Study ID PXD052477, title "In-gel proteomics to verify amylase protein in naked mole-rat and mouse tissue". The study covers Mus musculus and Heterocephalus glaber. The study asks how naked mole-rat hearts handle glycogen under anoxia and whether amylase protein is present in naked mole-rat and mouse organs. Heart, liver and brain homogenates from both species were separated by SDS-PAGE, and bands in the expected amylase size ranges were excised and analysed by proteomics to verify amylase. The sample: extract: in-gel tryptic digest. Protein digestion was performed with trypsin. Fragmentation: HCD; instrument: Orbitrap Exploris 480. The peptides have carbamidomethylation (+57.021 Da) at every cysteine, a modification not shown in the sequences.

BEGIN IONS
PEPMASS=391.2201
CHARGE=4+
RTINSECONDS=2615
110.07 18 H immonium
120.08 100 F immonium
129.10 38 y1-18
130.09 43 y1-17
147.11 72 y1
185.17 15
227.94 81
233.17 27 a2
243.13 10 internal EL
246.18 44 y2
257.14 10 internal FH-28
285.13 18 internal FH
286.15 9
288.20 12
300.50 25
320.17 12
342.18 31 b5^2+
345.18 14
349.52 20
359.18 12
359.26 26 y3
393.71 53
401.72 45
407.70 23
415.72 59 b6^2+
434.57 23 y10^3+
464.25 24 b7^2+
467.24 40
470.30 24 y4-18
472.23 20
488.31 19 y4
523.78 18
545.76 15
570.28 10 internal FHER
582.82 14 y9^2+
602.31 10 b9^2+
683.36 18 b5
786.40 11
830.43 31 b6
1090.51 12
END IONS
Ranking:
1. IFHERFPFELVK, probability 50%
2. IFHERFPFEIVK, probability 50%
These differ only by I and L, which have the same mass.